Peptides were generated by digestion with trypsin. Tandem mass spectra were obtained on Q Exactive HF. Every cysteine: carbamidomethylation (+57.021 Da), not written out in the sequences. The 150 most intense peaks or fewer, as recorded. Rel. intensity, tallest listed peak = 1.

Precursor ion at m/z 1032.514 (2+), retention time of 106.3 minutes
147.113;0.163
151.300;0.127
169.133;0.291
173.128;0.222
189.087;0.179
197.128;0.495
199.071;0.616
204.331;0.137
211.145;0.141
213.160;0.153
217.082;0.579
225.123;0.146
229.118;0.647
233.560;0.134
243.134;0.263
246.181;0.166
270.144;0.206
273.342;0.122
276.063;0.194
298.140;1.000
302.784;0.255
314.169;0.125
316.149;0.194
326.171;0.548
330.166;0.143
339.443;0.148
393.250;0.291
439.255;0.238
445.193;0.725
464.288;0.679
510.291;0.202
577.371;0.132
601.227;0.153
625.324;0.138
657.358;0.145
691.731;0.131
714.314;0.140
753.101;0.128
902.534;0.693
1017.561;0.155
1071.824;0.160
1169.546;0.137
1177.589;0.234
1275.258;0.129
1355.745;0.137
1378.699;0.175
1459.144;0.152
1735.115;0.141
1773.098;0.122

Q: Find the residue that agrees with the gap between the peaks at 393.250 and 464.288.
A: The gap is 71.038, which matches alanine (A), residue mass 71.037.

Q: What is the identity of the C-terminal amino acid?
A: Lysine, i.e. K.

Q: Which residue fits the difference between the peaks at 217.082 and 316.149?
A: The observed gap, 99.067, agrees with the residue mass of valine (V), 99.068.

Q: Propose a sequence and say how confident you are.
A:
1) DTVELESLCDPVEIAFVK [0.99]

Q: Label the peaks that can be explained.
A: 147.11 y(1), 246.18 y(2), 393.25 y(3), 464.29 y(4), 577.37 y(5), 902.53 y(8), 1017.56 y(9), 1177.59 y(10), 217.08 b(2), 316.15 b(3), 445.19 b(4), 199.07 b(2)-H2O, 298.14 b(3)-H2O, 189.09 a(2), 169.13 int. PV-CO, 197.13 int. PV, 225.12 int. EL-H2O, 229.12 int. VE, 243.13 int. EL, 276.06 int. CD, 314.17 int. EIA, 326.17 int. PVE, 330.17 int. TVE, 439.26 int. PVEI, 510.29 int. PVEIA, 657.36 int. PVEIAF

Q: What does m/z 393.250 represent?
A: The peak at m/z 393.250 comes from y(3), that is, the last 3 residues (FVK), charge 1+.

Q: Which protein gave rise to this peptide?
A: Glutamate synthase [NADH] (GLT1, Q12680), residues 1496 to 1513.

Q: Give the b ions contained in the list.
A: b2, b3 and b4.